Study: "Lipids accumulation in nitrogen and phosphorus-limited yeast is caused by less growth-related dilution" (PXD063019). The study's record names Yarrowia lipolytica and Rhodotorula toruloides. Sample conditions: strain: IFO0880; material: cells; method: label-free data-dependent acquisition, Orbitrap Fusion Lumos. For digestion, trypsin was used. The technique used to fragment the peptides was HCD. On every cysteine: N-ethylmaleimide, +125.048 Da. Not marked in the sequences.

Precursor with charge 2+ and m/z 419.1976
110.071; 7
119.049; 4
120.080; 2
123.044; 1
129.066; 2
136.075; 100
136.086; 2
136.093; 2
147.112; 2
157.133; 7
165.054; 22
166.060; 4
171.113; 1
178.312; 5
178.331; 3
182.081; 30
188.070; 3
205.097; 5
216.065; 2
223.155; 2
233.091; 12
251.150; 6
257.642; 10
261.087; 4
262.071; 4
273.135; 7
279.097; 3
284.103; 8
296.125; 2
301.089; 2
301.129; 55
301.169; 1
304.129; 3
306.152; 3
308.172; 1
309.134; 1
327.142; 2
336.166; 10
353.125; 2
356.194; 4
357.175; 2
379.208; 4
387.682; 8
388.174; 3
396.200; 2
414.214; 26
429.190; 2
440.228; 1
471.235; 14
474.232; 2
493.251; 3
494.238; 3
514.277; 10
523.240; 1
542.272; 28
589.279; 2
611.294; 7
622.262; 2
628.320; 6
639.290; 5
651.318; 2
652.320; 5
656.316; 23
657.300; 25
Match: YHLGANY [0.95]
PTMs: none; Chemical formula: C39H52N10O11; Theoretical neutral mass: 836.3817 Da; Precursor error: -1.3 ppm; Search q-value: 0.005; Observed mass: 836.381 Da; Termini: one end was not made by the enzyme
Marked peaks: Y immonium 136.075, b2 301.129, y1 182.081, b5 542.272, b3 414.214, y6-NH3 657.300, b6 656.316, b4 471.235, a5 514.277, H immonium 110.071, a2 273.135, a6 628.320, int(HL) 251.150, b6-NH3 639.290, int(LGAN) 356.194, int(HLGA) 379.208, y2-NH3 279.097, int(HL-CO) 223.155, int(GA) 129.066, b3-H2O 396.200, y2 296.125, int(LG) 171.113, int(HLG) 308.172